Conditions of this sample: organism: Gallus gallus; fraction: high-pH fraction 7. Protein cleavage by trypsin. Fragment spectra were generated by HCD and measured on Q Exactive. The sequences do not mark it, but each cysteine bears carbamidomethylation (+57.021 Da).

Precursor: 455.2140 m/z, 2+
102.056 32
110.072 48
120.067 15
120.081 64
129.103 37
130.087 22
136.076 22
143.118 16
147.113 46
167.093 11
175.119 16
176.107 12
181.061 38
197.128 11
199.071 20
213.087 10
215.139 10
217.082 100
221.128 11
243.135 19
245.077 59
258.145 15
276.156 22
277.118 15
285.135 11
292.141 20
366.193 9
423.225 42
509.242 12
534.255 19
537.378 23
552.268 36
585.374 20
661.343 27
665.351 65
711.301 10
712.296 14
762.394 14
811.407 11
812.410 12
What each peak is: [(147.113, "y1 +K"), (276.156, "y2 +E"), (423.225, "y3 +F"), (552.268, "y4 +E"), (665.351, "y5 +L"), (245.077, "b2 +DE"), (129.103, "y1-H2O"), (130.087, "y1-NH3"), (258.145, "y2-H2O"), (534.255, "y4-H2O"), (217.082, "a2"), (215.139, "internal EL-CO"), (243.135, "internal EL"), (277.118, "internal EF"), (102.056, "imm. E"), (120.081, "imm. F")]
Peptide matches:
1) DELEFEK	fairly high, 95%
Mods: none | Molecular formula: C40H60N8O16 | Monoisotopic mass: 908.4127 Da | Mass error: +0.8 ppm | Share of listed intensity explained: 59% | Cleavages seen: 5 of 6 | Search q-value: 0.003 | Order not shown by the fragments: D1-E2